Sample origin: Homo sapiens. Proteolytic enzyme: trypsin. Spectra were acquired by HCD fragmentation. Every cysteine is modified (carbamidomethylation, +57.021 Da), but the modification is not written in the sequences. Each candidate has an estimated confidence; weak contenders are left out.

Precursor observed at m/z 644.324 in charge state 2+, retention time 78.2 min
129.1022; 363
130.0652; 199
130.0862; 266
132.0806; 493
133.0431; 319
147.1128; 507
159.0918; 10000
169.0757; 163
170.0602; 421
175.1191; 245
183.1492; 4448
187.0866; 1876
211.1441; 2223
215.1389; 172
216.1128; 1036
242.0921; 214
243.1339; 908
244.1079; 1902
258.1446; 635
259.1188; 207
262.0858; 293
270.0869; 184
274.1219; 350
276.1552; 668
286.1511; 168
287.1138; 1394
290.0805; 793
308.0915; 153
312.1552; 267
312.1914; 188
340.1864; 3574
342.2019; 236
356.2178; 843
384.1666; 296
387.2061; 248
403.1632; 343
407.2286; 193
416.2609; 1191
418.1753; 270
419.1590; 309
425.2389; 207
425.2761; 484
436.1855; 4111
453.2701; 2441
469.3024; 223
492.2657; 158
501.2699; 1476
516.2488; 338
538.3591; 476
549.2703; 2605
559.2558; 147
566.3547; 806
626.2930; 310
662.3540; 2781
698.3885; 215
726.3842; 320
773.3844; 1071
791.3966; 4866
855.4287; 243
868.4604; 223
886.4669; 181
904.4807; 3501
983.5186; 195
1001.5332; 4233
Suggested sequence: (carb)-GWPLELLCEK 0.70 / (carb)-GWPLELICEK 0.30
Precursor neutral mass: 1286.633 Da
Fragment ions, assuming the first:
  147.1128 y1
  276.1552 y2
  436.1855 y3
  549.2703 y4
  662.3540 y5
  791.3966 y6
  904.4807 y7
  1001.5332 y8
  501.2699 y8^2+
  287.1138 b2
  384.1666 b3
  626.2930 b5
  129.1022 y1-H2O
  130.0862 y1-NH3
  258.1446 y2-H2O
  418.1753 y3-H2O
  419.1590 y3-NH3
  773.3844 y6-H2O
  886.4669 y7-H2O
  983.5186 y8-H2O
  492.2657 y8-H2O^2+
  259.1188 a2
  183.1492 int(PL-CO)
  211.1441 int(PL)
  215.1389 int(LE-CO)
  243.1339 int(LE)
  262.0858 int(CE-CO)
  274.1219 int(LC)
  290.0805 int(CE)
  340.1864 int(PLE)
  356.2178 int(LEL)
  387.2061 int(LLC)
  403.1632 int(LCE)
  453.2701 int(PLEL)
  469.3024 int(LELL)
  516.2488 int(ELLC)
  566.3547 int(PLELL)
  726.3842 int(PLELLC)
  133.0431 immonium C(cam)
  159.0918 immonium W